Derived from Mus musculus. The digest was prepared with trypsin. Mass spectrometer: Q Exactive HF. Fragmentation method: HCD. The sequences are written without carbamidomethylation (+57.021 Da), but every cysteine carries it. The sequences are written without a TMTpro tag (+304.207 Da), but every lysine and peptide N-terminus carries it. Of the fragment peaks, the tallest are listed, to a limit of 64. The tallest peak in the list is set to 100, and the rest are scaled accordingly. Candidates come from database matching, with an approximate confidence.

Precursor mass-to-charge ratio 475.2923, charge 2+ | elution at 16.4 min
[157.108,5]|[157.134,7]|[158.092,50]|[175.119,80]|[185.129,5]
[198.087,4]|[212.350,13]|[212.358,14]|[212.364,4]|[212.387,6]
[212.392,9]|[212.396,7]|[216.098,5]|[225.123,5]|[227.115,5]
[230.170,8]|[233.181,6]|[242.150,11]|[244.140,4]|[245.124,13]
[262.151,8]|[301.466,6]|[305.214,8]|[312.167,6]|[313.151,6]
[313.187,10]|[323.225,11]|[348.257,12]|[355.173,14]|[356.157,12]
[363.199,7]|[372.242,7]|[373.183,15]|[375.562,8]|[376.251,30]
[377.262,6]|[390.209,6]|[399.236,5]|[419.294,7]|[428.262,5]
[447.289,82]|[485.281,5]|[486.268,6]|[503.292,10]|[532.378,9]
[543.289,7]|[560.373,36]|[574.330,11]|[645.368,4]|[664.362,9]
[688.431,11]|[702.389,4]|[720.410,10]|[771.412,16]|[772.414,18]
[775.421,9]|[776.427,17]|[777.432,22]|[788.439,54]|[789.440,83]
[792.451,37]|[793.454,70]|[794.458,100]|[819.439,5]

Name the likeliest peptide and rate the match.
1. AALAGSR	fairly confident

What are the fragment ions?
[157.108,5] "y1-18"|[157.134,7] "?"|[158.092,50] "y1-17"|[175.119,80] "y1"|[185.129,5] "?"
[198.087,4] "int AGS-18"|[212.350,13] "?"|[212.358,14] "?"|[212.364,4] "?"|[212.387,6] "?"
[212.392,9] "?"|[212.396,7] "?"|[216.098,5] "int AGS"|[225.123,5] "?"|[227.115,5] "?"
[230.170,8] "?"|[233.181,6] "?"|[242.150,11] "int LAG"|[244.140,4] "y2-18"|[245.124,13] "y2-17"
[262.151,8] "y2"|[301.466,6] "?"|[305.214,8] "whole tag"|[312.167,6] "?"|[313.151,6] "?"
[313.187,10] "int ALAG"|[323.225,11] "?"|[348.257,12] "a1"|[355.173,14] "?"|[356.157,12] "?"
[363.199,7] "?"|[372.242,7] "?"|[373.183,15] "y4-17"|[375.562,8] "?"|[376.251,30] "b1"
[377.262,6] "?"|[390.209,6] "y4"|[399.236,5] "?"|[419.294,7] "a2"|[428.262,5] "?"
[447.289,82] "b2"|[485.281,5] "y5-18"|[486.268,6] "y5-17"|[503.292,10] "y5"|[532.378,9] "a3"
[543.289,7] "?"|[560.373,36] "b3"|[574.330,11] "y6"|[645.368,4] "?"|[664.362,9] "?"
[688.431,11] "b5"|[702.389,4] "?"|[720.410,10] "?"|[771.412,16] "?"|[772.414,18] "?"
[775.421,9] "?"|[776.427,17] "?"|[777.432,22] "?"|[788.439,54] "?"|[789.440,83] "?"
[792.451,37] "?"|[793.454,70] "?"|[794.458,100] "?"|[819.439,5] "?"

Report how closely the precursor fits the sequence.
Calculation gives m/z 475.2911, hence an error of +2.4 ppm.

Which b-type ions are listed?
b1, b2, b3 and b5.